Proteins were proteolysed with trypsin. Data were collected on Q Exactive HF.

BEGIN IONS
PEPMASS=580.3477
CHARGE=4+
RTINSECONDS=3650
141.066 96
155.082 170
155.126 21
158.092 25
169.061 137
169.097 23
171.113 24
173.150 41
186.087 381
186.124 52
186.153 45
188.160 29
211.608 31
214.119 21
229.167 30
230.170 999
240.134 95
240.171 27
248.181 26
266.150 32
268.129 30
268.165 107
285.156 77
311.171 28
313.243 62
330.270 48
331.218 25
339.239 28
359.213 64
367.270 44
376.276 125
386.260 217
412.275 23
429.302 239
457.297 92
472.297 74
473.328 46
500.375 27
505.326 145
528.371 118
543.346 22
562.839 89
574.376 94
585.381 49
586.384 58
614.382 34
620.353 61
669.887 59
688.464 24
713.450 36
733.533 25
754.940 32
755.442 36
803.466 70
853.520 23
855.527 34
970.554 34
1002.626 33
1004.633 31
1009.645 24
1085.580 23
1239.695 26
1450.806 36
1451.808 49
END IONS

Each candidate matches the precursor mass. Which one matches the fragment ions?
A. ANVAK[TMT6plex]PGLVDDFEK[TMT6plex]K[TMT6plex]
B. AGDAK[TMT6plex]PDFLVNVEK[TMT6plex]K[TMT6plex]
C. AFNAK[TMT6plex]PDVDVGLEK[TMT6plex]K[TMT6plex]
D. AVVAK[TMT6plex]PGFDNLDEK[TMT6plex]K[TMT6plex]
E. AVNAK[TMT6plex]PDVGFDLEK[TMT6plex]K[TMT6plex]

Candidate A: ANVAK[TMT6plex]PGLVDDFEK[TMT6plex]K[TMT6plex]. b and y ions matched to peaks: 14 for A, 4 for B, 3 for C, 4 for D and 8 for E.

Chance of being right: 99%
Labelled peaks:
230.170 whole tag
186.087 b(2)
505.326 y(4)(2+)
169.061 b(2)-17
376.276 y(1)
528.371 int. VAK[TMT6plex]
268.165 int. PGL
562.839 y(5)(2+)
285.156 b(3)
803.466 y(10)(2+)
620.353 y(6)(2+)
669.887 y(7)(2+)
367.270 y(2)(2+)
755.442 y(9)(2+) M+1
713.450 b(5)
754.940 y(9)(2+)
268.129 b(3)-17
1239.695 y(6)
733.533 y(2)
158.092 a(2)
1009.645 y(4)